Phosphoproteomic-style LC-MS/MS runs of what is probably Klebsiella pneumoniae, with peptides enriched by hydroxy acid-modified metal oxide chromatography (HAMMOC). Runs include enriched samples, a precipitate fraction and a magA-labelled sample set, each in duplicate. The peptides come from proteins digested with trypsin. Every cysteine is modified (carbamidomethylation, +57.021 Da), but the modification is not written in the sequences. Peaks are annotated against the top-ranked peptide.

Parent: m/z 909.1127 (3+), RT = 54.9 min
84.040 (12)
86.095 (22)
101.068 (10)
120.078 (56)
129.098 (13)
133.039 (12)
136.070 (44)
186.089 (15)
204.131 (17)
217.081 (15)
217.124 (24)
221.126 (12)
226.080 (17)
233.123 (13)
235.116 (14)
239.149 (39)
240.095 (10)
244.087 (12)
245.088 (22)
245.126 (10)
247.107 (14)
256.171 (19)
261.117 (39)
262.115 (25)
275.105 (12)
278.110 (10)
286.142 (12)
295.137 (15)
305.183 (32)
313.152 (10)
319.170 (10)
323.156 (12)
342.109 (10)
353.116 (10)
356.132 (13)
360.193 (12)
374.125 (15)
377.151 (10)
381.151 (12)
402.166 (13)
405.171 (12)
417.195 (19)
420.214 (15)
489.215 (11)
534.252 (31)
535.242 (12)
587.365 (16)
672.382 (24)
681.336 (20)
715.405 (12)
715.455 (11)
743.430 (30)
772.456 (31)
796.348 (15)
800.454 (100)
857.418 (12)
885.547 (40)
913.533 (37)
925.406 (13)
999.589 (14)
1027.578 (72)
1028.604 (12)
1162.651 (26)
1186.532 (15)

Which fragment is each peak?
204.131 is y2; 305.183 is y3; 420.214 is y4; 534.252 is y5; 681.336 is y6; 796.348 is y7; 925.406 is y8; 1186.532 is y10; 256.171 is b2; 672.382 is b6; 743.430 is b7; 800.454 is b8; 913.533 is b9; 1027.578 is b10; 239.149 is b2-NH3; 120.078 is b2-NH3++; 772.456 is a8; 885.547 is a9; 999.589 is a10; 186.089 is int GAG; 217.081 is int DT; 360.193 is int PYV; 377.151 is int DFN; 86.095 is immonium L/I

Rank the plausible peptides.
VRPYVGAGINYTTFFNEDFNDTGK
Probability correct: 99%
Other candidates: none